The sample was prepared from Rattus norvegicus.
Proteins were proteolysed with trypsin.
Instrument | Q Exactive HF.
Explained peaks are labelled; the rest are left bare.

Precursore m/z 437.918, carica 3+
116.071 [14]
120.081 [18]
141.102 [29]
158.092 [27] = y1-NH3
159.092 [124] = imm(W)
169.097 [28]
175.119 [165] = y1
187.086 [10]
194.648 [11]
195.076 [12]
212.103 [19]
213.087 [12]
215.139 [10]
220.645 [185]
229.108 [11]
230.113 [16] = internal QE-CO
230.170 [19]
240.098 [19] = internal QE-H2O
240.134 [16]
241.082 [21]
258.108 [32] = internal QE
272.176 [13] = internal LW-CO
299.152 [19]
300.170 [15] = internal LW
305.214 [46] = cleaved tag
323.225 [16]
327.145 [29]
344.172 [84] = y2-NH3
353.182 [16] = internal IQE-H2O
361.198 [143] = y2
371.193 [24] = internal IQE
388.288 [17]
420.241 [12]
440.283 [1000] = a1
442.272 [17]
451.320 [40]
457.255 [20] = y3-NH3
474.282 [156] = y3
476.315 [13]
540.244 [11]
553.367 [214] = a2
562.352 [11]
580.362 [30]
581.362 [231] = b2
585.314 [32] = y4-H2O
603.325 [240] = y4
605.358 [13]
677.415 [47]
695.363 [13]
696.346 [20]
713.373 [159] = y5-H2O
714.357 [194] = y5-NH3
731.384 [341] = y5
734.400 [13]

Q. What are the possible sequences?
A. [TMTpro]-YIQELWR
Reliability: 99%

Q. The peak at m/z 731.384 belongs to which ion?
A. Peak at m/z 731.384, assigned y5: the last 5 residues (QELWR), charge 1+.

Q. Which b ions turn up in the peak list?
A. b2.

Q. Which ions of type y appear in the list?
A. y1, y2, y3, y4 and y5.